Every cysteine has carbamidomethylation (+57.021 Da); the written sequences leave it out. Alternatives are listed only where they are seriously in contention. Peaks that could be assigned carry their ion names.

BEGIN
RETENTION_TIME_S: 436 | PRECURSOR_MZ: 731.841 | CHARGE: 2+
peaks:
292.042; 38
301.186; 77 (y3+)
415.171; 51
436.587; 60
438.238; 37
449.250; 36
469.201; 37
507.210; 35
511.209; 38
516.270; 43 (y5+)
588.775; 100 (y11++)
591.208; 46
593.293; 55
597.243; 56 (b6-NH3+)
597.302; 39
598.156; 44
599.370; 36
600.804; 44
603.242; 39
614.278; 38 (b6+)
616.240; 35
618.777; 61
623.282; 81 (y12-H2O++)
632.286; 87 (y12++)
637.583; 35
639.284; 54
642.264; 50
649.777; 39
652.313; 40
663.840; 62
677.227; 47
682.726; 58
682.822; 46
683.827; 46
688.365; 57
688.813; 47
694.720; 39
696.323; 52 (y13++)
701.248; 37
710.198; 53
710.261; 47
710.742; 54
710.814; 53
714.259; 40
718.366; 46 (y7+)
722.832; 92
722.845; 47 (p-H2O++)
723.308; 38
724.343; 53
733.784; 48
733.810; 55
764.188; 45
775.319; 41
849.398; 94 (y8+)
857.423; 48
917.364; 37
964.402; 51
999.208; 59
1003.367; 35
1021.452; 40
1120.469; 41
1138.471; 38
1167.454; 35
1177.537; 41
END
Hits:
1) AQSPETMTTSQPGK - confident
Molecular formula: C59H99N17O24S
Monoisotopic mass: 1461.6770 Da
Backbone bonds with an ion: 7 of 13

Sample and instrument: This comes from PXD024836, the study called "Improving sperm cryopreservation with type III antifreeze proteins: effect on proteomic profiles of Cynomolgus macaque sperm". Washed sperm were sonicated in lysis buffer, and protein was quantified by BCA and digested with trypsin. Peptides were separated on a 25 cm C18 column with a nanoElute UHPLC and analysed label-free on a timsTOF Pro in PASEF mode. The sample: organism: Macaca fascicularis; material: sperm. The protease used was trypsin. Instrument of acquisition: timsTOF Pro.